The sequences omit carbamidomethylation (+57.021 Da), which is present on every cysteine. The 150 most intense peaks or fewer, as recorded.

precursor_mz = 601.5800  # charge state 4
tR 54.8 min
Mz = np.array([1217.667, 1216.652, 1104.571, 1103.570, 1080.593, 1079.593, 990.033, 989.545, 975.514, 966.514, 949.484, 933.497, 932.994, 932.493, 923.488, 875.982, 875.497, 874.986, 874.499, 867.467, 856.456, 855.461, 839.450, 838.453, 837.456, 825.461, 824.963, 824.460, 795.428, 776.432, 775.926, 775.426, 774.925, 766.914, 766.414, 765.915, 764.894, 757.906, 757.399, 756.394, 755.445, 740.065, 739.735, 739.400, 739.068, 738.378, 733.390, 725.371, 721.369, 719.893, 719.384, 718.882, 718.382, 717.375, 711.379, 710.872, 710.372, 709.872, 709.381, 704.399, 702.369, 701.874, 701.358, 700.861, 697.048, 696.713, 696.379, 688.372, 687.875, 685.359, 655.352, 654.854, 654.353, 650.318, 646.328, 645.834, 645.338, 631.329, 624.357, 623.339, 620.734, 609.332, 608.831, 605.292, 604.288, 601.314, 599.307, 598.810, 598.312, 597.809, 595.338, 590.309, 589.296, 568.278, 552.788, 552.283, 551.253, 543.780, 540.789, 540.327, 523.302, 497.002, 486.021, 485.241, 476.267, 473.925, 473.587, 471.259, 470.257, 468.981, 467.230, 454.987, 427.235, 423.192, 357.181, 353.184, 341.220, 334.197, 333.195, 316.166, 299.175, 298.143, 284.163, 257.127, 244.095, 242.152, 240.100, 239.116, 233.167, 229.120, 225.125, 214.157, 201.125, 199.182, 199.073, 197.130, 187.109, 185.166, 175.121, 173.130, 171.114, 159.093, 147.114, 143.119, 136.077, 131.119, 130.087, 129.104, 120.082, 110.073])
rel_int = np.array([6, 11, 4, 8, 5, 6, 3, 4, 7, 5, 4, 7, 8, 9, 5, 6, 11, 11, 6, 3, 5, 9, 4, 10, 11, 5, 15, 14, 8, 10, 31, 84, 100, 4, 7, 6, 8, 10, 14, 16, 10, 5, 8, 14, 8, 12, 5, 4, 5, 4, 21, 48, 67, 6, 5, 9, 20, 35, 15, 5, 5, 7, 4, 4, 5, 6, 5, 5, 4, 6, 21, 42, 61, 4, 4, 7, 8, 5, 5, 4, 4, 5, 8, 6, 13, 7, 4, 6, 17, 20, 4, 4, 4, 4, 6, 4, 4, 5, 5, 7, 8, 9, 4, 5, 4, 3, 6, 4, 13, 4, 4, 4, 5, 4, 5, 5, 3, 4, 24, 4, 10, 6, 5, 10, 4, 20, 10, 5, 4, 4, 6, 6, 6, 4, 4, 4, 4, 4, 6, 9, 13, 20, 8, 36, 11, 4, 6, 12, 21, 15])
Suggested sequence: GLQQLDTVLQLNERPVEHWK
Reliability: 99%
Mods: none; Precursor mass error: +8.4 ppm; Explained intensity: 69%; From protein: Regulator of G-protein signaling 3 (RGS3, P49796); Protein positions: 334-353; Protein's organism: Homo sapiens; Observed mass: 2402.291 Da
Annotated peaks: 110.073 H immonium, 129.104 y1-H2O, 130.087 y1-NH3, 143.119 a2, 147.114 y1, 159.093 W immonium, 171.114 b2, 173.130 internal TV-CO, 197.130 internal PV, 201.125 internal TV, 214.157 internal LQ-CO, 229.120 internal LD, 242.152 internal LQ, 244.095 internal NE, 257.127 internal QQ, 299.175 b3, 316.166 y2-NH3, 333.195 y2, 334.197 y2 13C, 341.220 internal VLQ, 357.181 internal QLD, 427.235 b4, 470.257 y3, 471.259 y3 13C, 476.267 y7(2+), 485.241 internal QQLD, 540.789 y8(2+), 589.296 y9-NH3(2+), 597.809 y9(2+), 598.312 y9(2+) 13C, 598.810 y9(2+) 13C2, 599.307 y9(2+) 13C3, 654.353 y10(2+), 654.854 y10(2+) 13C, 655.352 y10(2+) 13C2, 709.381 y11-H2O(2+), 709.872 y11-NH3(2+), 710.372 y11-NH3(2+) 13C, 710.872 y11-NH3(2+) 13C2, 711.379 y11-NH3(2+) 13C3, 718.382 y11(2+), 718.882 y11(2+) 13C, 719.384 y11(2+) 13C2, 738.378 b7-H2O, 756.394 b7, 757.399 b7 13C, 765.915 y12-H2O(2+), 766.414 y12-NH3(2+), 766.914 y12-NH3(2+) 13C, 774.925 y12(2+), 775.426 y12(2+) 13C, 775.926 y12(2+) 13C2, 776.432 y12(2+) 13C3, 795.428 y6, 824.460 y13(2+), 824.963 y13(2+) 13C, 825.461 y13(2+) 13C2, 837.456 b8-H2O, 838.453 b8-H2O 13C, 839.450 b8-H2O 13C2, 855.461 b8, 874.986 y14(2+), 923.488 y15-H2O(2+), 932.493 y15(2+), 932.994 y15(2+) 13C, 933.497 y15(2+) 13C2, 1079.593 b10-NH3, 1080.593 b10-NH3 13C

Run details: This sample is of Homo sapiens origin. Spectra were acquired by HCD fragmentation.